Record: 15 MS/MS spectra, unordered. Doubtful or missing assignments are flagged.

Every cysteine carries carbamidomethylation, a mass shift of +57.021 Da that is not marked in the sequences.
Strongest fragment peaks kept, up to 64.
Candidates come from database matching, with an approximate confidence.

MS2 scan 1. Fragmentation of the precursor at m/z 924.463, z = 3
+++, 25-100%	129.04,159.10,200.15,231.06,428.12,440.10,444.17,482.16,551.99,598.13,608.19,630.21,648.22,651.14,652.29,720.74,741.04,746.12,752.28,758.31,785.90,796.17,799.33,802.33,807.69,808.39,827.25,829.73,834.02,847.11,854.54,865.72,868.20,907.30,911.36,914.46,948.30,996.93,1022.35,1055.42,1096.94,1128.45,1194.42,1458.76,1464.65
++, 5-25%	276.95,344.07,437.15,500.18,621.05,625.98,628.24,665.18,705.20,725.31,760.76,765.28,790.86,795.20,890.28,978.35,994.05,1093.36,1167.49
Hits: no confident match

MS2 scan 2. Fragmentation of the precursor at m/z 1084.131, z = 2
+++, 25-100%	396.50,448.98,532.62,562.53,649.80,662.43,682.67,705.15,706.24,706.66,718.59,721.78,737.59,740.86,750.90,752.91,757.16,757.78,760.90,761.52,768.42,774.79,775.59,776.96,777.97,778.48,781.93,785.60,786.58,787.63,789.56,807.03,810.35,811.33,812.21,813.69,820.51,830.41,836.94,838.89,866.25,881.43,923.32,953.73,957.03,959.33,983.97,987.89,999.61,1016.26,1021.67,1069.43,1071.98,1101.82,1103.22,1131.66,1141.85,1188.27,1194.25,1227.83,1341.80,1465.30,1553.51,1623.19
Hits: none found

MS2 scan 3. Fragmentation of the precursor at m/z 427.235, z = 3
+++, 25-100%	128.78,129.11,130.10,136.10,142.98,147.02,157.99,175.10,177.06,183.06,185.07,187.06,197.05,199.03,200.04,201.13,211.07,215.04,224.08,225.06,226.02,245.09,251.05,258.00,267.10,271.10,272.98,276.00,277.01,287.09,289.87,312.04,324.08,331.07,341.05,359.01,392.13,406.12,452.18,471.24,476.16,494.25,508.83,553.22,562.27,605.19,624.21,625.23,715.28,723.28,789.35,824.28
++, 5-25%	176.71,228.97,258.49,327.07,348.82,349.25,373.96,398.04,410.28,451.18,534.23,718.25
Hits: unknown

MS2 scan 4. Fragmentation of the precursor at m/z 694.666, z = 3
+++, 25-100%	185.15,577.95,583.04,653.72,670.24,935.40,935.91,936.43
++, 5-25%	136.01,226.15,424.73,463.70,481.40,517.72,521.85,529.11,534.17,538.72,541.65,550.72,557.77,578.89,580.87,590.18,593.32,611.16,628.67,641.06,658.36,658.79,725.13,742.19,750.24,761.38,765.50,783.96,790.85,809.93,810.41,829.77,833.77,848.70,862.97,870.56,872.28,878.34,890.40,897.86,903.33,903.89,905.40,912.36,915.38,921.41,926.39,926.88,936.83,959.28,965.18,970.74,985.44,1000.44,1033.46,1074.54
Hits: unassigned

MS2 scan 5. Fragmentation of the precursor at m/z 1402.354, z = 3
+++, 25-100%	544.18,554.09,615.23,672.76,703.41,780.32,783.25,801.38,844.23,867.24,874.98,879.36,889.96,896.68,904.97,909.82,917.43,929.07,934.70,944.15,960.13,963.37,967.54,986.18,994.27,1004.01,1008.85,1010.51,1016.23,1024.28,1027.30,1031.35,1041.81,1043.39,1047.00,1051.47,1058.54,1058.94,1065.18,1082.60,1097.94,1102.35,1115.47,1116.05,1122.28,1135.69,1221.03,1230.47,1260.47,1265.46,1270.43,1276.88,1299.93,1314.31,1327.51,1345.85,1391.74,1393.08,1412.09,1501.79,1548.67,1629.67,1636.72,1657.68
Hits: none found

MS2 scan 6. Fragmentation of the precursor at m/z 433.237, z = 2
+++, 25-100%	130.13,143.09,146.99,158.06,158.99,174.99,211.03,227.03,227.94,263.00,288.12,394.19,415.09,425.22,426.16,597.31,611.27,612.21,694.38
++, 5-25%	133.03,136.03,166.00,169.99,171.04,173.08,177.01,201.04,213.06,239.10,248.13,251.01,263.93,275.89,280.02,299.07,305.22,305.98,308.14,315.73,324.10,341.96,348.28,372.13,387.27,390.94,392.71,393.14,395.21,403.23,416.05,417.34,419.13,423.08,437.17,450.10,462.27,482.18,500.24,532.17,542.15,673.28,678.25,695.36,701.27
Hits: no confident match

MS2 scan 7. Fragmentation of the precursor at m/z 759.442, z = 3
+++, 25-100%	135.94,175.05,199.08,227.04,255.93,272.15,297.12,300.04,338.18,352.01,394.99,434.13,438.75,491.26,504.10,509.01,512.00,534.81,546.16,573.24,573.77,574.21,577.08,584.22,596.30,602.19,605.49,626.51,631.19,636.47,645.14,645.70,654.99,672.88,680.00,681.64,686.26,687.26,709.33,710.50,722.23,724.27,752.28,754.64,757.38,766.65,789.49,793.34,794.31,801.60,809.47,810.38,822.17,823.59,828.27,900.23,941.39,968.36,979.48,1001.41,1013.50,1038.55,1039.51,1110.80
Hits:
  LLIAASGTGGHLFPAIAIANQLK - 55%
Fragment ions:
y5	573.24
y6 +I	686.26
y7 +A	757.38
y9 +AI	941.39
y10 +P	1038.55
b2 +LL	227.04
b12²⁺	546.16
a2	199.08

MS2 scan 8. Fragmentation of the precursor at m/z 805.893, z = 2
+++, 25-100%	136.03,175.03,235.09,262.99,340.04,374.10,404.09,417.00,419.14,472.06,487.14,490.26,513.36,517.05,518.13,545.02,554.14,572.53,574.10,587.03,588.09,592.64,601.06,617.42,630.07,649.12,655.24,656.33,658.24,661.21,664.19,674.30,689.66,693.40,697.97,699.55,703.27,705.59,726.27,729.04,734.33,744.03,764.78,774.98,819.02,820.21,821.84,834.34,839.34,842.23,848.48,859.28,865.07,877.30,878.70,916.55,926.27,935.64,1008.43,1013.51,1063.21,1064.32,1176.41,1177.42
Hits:
  YVTALGETDTAAGWR - 80%
Fragment ions:
y1 +R	175.03
y6	661.21
y8 +TD	877.30
y10 +GE	1063.21
y11 +L	1176.41
b2 +YV	262.99
b7	734.33
y4-NH3	472.06
b4-H2O	417.00
b6-H2O	587.03
a2	235.09
y11 iso1	1177.42

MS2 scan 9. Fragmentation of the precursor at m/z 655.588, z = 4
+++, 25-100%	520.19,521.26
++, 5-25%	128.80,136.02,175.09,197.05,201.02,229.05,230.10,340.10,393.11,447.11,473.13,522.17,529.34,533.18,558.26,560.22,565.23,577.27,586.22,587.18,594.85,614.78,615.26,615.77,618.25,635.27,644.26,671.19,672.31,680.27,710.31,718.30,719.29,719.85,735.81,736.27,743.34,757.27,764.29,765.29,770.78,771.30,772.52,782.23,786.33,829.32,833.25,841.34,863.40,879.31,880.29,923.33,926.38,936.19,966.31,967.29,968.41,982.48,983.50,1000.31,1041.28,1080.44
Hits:
  TKQDIDKLSQALQALSDEDPTFR - 99%
Modified residues: none
Monoisotopic mass: 2618.3188 Da
Order taken from the database: T1-K2, Q3-D4, D6-K7, L8-A11, P20-F22
Fragment ions:
y1 +R	175.09
y4 +PTF	520.19
y5 +D	635.27
y6 +E	764.29
y7 +D	879.31
y8 +S	966.31
b2 +TK	230.10
b4 +QD	473.13
b5 +I	586.22
b7 +DK	829.32
b11²⁺	615.26
b12²⁺ +L	671.19
b13²⁺ +Q	735.81
b14²⁺ +A	770.78
y5-NH3	618.25
b3-H2O	340.10
a5	558.26

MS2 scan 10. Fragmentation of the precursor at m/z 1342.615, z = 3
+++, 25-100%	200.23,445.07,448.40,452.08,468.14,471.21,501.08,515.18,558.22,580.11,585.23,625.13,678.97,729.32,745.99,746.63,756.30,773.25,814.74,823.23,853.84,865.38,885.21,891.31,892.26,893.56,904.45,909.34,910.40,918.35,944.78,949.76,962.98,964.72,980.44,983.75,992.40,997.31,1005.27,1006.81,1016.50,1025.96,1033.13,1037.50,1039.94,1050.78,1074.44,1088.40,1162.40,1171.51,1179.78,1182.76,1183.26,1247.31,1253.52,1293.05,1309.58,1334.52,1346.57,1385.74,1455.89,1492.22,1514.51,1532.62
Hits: no confident match

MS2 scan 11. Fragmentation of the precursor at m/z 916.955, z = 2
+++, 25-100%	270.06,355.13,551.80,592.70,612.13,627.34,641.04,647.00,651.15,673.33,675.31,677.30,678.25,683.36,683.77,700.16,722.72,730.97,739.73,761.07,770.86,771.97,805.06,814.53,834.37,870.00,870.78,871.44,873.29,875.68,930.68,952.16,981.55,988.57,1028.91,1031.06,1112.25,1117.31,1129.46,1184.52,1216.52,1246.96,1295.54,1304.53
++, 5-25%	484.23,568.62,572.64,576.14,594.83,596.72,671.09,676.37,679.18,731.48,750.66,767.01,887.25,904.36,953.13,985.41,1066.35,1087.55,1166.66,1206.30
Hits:
  LSSLESSGAQAQQELER - 50%
Fragment ions:
y7	873.29
y10 +GAQ	1129.46
y11 +S	1216.52
b3-H2O	270.06

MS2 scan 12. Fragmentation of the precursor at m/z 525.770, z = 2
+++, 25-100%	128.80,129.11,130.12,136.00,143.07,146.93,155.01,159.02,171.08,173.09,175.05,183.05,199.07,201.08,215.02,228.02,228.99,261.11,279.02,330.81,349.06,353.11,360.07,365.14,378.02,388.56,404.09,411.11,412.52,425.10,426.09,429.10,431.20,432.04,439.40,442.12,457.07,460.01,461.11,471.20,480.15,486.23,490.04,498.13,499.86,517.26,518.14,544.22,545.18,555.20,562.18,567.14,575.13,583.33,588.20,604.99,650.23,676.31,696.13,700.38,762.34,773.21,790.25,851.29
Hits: none found

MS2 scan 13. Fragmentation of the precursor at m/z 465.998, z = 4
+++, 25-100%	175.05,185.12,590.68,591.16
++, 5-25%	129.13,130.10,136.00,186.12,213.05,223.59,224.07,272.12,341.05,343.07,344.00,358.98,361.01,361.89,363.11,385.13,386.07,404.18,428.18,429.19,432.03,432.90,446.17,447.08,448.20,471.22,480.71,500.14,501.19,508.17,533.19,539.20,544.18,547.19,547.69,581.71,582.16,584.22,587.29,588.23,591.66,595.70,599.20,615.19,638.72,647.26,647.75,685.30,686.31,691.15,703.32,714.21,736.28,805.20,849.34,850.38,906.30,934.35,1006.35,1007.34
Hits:
  (pyro)-QKYPDVAVQLHVHSTR - 85%
Modified residues: cyclisation to pyroglutamate on the N-terminus
Monoisotopic mass: 1859.9642 Da
Order taken from the database: Q1-D5, V8-Q9, V12-T15
Fragment ions:
y1 +R	175.05
y5	599.20
y6 +H	736.28
y7 +L	849.34
y9²⁺ +VQ	539.20
b5	615.19
b6 +V	714.21
y5-NH3	582.16
b3-H2O	385.13
b3-NH3	386.07
a5	587.29
y4 or b4	500.14
Y immonium	136.00

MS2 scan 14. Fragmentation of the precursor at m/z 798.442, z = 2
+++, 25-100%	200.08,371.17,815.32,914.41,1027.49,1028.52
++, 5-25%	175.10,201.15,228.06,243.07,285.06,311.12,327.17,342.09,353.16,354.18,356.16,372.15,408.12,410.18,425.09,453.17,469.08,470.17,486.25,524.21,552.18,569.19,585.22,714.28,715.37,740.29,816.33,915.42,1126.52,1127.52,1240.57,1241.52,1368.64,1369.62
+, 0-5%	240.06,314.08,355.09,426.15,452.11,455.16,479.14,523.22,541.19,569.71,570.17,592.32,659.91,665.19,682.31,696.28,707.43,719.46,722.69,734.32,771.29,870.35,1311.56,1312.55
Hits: unidentified

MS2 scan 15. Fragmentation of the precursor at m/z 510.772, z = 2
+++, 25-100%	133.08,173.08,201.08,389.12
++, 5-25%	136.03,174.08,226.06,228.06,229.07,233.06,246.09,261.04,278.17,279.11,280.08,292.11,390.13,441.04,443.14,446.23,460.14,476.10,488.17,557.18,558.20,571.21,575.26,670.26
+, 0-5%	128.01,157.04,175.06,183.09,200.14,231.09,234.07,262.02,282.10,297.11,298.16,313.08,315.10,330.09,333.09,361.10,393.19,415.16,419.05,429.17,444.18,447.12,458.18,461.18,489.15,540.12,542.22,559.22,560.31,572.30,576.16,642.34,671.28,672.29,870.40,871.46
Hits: unassigned

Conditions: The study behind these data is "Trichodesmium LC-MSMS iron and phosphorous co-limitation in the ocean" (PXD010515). The sample material stems from Trichodesmium erythraeum IMS101. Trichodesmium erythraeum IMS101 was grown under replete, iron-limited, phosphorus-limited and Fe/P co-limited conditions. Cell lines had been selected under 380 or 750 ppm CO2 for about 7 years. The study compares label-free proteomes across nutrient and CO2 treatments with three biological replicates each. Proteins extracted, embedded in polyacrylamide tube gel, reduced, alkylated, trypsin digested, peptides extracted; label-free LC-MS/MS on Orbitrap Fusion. Proteolytic enzyme: trypsin. Analysis was carried out on Orbitrap Fusion. Fragment m/z values are accurate only to about 0.5.